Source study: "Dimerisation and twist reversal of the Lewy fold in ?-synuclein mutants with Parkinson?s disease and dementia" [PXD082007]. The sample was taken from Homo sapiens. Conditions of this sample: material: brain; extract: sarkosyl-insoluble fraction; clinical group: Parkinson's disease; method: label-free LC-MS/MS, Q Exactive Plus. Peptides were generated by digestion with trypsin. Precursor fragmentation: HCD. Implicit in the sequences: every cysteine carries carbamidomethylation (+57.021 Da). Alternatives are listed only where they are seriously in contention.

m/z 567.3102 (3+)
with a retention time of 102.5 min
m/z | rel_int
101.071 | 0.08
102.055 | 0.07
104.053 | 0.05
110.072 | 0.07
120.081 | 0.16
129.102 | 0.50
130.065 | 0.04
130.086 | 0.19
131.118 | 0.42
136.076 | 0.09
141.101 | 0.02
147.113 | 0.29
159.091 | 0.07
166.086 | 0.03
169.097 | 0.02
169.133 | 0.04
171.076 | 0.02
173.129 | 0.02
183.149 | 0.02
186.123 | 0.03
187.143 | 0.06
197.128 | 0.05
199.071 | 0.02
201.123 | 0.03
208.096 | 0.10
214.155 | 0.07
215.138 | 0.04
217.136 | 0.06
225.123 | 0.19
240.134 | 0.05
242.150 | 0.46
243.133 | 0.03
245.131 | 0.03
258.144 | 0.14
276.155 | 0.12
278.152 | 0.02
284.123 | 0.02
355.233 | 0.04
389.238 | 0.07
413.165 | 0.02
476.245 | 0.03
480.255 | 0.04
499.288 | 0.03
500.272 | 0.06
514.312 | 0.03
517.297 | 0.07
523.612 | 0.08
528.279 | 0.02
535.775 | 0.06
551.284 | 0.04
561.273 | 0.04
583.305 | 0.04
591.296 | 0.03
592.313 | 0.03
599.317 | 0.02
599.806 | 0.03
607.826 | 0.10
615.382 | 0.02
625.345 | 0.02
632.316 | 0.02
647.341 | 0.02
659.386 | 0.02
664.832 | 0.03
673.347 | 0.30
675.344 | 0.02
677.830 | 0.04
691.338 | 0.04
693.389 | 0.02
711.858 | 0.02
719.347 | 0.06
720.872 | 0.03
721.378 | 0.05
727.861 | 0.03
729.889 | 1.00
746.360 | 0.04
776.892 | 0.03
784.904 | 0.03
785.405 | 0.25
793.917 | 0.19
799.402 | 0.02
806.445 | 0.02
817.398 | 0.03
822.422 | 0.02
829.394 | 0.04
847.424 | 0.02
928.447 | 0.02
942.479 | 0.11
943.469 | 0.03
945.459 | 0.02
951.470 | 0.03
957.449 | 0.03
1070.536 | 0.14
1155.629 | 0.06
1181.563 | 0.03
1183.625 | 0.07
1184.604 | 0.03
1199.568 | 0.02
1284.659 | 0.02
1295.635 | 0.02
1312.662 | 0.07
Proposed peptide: LQLMLRQANDQLEK, 0.99
Modified residues: none | Calculated monoisotopic mass: 1698.9087 Da | Precursor error: +0.0 ppm | Protein match: Rab GTPase-binding effector protein 1 (RABEP1, Q15276) | Location: 560-573 | Species: Homo sapiens | Residues the ladder does not order: N9-D10
Annotated peaks: immonium Q 101.07, immonium E 102.06, immonium M 104.05, y(1)-H2O 129.10, y(1)-NH3 130.09, y(1) 147.11, a(2) 214.16, LE-CO internal 215.14, LM-CO internal 217.14, b(2)-NH3 225.12, b(2) 242.15, LE internal 243.13, LM internal 245.13, y(2)-H2O 258.14, y(2) 276.16, b(3) 355.23, y(3) 389.24, y(4)-H2O 499.29, y(4)-NH3 500.27, LMLR internal 514.31, y(4) 517.30, y(9)^2+ 551.28, b(10)-H2O^2+ 583.31, b(10)^2+ 592.31, y(10)-NH3^2+ 599.32, y(10)^2+ 607.83, b(11)-H2O^2+ 647.34, y(11)-NH3^2+ 664.83, y(11)^2+ 673.35, y(12)-NH3^2+ 721.38, y(12)^2+ 729.89, y(6) 746.36, y(13)-H2O^2+ 784.90, y(13)-NH3^2+ 785.41, y(13)^2+ 793.92, y(7) 817.40, y(8) 945.46, a(10) 1155.63, b(10) 1183.63